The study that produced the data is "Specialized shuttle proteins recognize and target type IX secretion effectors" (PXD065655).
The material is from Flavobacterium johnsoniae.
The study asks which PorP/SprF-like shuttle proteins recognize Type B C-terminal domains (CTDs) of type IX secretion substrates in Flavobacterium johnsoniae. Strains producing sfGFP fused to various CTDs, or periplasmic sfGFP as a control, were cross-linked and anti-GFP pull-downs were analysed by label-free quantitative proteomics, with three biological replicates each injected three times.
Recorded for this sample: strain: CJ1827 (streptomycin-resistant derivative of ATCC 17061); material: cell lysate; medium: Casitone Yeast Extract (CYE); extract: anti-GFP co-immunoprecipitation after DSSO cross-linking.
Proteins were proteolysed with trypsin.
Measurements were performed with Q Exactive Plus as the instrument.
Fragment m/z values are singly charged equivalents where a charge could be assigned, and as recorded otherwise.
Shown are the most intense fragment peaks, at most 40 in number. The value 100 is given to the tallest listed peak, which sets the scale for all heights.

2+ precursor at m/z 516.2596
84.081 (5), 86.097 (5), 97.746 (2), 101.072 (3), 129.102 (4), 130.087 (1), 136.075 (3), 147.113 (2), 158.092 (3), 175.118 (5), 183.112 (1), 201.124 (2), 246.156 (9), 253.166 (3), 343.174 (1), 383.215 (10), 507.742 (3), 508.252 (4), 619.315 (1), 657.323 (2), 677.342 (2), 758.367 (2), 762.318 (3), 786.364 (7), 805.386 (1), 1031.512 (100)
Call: LREEEEAR - 0.99
Mods: none | Monoisotopic mass: 1030.5043 Da | Protein: Protein involved in gliding motility SprD (SAMN05444388_108159, A0A1M5RII7) | Protein positions: 980-987 | Taxon: Flavobacterium johnsoniae | Precursor neutral mass: 1030.505 Da | Residues whose order the peaks leave open: L1-R2
What each peak is:
mz,ion
86.097,imm(L/I)
158.092,y1-NH3
175.118,y1
246.156,y2
253.166,b2-NH3
507.742,p-NH3^2
657.323,b5
758.367,a6
762.318,y6
786.364,b6
1031.512,p